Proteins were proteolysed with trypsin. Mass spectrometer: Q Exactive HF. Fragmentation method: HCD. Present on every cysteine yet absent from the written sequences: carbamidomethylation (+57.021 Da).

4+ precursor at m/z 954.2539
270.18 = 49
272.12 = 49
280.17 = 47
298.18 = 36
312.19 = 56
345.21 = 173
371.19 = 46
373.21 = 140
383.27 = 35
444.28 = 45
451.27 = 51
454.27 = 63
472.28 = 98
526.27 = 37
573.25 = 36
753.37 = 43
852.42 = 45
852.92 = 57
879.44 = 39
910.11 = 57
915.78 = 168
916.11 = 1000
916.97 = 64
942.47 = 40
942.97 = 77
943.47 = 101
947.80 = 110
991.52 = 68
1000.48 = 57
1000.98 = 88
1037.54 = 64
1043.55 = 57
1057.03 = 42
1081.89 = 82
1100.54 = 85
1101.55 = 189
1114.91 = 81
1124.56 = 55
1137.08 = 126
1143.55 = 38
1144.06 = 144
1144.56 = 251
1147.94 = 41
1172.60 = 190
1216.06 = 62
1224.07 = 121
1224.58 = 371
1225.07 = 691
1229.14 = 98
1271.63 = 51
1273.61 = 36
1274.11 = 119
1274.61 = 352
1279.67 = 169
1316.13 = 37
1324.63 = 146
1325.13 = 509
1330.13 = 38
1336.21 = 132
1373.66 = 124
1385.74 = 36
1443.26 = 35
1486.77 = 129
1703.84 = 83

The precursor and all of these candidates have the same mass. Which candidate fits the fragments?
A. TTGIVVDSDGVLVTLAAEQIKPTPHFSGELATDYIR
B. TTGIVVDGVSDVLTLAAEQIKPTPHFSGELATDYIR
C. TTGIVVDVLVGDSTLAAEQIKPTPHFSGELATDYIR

It's B: TTGIVVDGVSDVLTLAAEQIKPTPHFSGELATDYIR. Matched ions (b and y): 19 for A, 21 for B and 18 for C.

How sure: 0.99
Assigned peaks: 1172.60 y21^2 | 345.21 a4 | 1279.67 y23^2 | 373.21 b4 | 1336.21 y24^2 | 1486.77 y27^2 | 1137.08 y20^2 | 472.28 b5 | 1229.14 y22^2 | 1703.84 y15 | 1081.89 y30^3 | 1114.91 y31^3 | 991.52 y27^3 | 454.27 b5-18 | 852.92 y15^2 iso1 | 1043.55 y29^3 | 1124.56 y10 | 1271.63 y11 | 451.27 y3 | 272.12 VDG internal | 270.18 GIV internal | 371.19 EQI internal | 852.42 y15^2 | 444.28 a5 | 753.37 y13^2 | 1147.94 y32^3 | 1385.74 y25^2 | 1443.26 y26^2